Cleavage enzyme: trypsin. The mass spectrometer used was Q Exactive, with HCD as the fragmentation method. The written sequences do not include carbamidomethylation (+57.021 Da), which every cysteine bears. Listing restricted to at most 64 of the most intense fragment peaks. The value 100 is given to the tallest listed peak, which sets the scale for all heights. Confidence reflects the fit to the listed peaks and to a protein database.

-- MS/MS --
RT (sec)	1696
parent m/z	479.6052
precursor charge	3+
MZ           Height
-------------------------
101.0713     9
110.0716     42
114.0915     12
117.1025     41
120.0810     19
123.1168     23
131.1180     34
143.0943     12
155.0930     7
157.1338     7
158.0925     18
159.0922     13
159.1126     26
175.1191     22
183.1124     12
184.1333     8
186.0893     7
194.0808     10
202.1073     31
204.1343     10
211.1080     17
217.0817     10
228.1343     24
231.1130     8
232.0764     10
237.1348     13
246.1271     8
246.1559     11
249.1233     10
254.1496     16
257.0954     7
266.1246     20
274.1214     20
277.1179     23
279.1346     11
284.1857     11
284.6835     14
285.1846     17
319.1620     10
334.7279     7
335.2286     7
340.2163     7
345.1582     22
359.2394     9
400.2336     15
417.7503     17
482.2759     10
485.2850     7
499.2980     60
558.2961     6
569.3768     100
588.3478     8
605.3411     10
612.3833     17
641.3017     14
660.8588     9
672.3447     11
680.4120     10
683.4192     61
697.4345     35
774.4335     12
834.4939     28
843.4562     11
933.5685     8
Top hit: VQFEVHQPLIAR
Posterior probability: 99%
Competing matches: none close
Molecular formula: C66H105N19O17 | Monoisotopic mass: 1435.7936 Da | Precursor error: +0.1 ppm | Share of listed intensity explained: 34% | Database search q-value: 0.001 | Precursor neutral mass: 1435.794 Da | Order taken from the database: V1-Q2, F3-E4, P8-L9
Peak identities: 569.3768 y5+; 110.0716 imm. H; 697.4345 y6+; 834.4939 y7+; 228.1343 b2+; 175.1191 y1+; 120.0810 imm. F; 158.0925 y1-NH3+; 211.1080 b2-NH3+; 417.7503 y7++; 246.1559 y2+; 605.3411 y10++; 680.4120 y6-NH3+; 660.8588 y11-NH3++; 359.2394 y3+; 101.0713 imm. Q; 933.5685 y8+